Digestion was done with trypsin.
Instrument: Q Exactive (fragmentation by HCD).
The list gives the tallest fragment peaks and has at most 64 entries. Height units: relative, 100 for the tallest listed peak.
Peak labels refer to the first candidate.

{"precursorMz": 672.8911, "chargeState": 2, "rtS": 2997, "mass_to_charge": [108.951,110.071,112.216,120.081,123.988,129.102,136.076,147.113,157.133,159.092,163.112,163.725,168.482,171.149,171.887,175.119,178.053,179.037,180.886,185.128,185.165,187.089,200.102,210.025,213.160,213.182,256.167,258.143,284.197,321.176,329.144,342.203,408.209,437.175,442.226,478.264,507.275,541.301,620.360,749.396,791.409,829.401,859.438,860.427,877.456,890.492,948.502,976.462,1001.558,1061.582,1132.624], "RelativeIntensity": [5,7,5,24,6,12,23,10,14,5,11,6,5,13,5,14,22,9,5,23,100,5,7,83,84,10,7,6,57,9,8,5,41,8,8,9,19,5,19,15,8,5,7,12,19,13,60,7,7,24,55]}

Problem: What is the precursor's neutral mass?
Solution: It is 1343.768 Da, since (m/z − 1.00728) × 2 gives that value.

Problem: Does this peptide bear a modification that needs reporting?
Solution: No modifications to list.

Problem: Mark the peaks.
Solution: 147.113 y1; 321.176 y3; 408.209 y4; 507.275 y5; 620.360 y6; 749.396 y7; 877.456 y8; 948.502 y9; 1061.582 y10; 1132.624 y11; 213.160 b2; 284.197 b3; 129.102 y1-H2O; 860.427 y8-NH3; 185.165 a2; 157.133 internal IA-CO; 185.128 internal IA; 200.102 internal AQ; 256.167 internal ALA; 329.144 internal AQE; 342.203 internal ELV; 442.226 internal LAQE

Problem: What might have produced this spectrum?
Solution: VIALAQELVSSSK
Probability correct: 99%
Next best: n/a